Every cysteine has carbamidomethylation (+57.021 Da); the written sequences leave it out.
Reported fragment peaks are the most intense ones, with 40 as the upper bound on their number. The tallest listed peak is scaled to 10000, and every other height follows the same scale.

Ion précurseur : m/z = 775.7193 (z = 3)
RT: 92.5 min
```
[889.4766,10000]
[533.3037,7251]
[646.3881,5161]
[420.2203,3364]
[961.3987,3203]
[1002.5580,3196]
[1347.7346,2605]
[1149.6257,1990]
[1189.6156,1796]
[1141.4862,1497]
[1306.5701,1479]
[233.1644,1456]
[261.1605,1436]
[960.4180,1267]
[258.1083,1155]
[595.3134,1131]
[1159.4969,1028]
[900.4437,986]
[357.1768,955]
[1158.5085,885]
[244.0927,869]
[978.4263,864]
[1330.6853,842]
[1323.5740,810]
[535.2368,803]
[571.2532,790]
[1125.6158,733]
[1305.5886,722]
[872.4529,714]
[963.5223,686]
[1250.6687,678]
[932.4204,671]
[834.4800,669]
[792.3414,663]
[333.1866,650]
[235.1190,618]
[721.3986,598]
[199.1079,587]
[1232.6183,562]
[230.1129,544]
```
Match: QEWPHNWPTFINEIISASR
Certainty: 99%
Modifications: none | Formula: C107H153N29O30 | Error: +1.0 ppm | Protein: Importin N-terminal domain-containing protein (SMACR_02502, A0A8S8ZG42) | Protein positions: 120-138 | Residues whose order the peaks leave open: Q1-E2, W3-N6, N12-E13, A17-R19
Explained peaks:
```
[889.4766,10000] = y8
[533.3037,7251] = y5
[646.3881,5161] = y6
[420.2203,3364] = y4
[961.3987,3203] = b7-NH3
[1002.5580,3196] = y9
[1347.7346,2605] = y12
[1149.6257,1990] = y10
[1189.6156,1796] = n/a
[1141.4862,1497] = n/a
[1306.5701,1479] = b10-NH3
[233.1644,1456] = FI-CO internal
[261.1605,1436] = FI internal
[960.4180,1267] = b7-H2O
[258.1083,1155] = b2
[595.3134,1131] = n/a
[1159.4969,1028] = b9-NH3
[900.4437,986] = n/a
[357.1768,955] = INE internal
[1158.5085,885] = b9-H2O
[244.0927,869] = NE internal
[978.4263,864] = b7
[1330.6853,842] = n/a
[1323.5740,810] = n/a
[535.2368,803] = WPHN internal
[571.2532,790] = n/a
[1125.6158,733] = n/a
[1305.5886,722] = b10-H2O
[872.4529,714] = y8-NH3
[963.5223,686] = n/a
[1250.6687,678] = y11
[932.4204,671] = n/a
[834.4800,669] = n/a
[792.3414,663] = b6
[333.1866,650] = y3
[235.1190,618] = PH internal
[721.3986,598] = n/a
[199.1079,587] = PT internal
[1232.6183,562] = n/a
[230.1129,544] = a2
```

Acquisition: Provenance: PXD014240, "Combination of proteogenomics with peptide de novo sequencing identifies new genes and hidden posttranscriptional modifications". This one is from Sordaria macrospora. Experimental condition: strain: R19027 (wild type); genotype: wild type; genome: PRJNA391581; material: mycelium; time: 7 days; medium: BMM liquid medium; method: trypsin digestion, pH 8. Protease used: trypsin.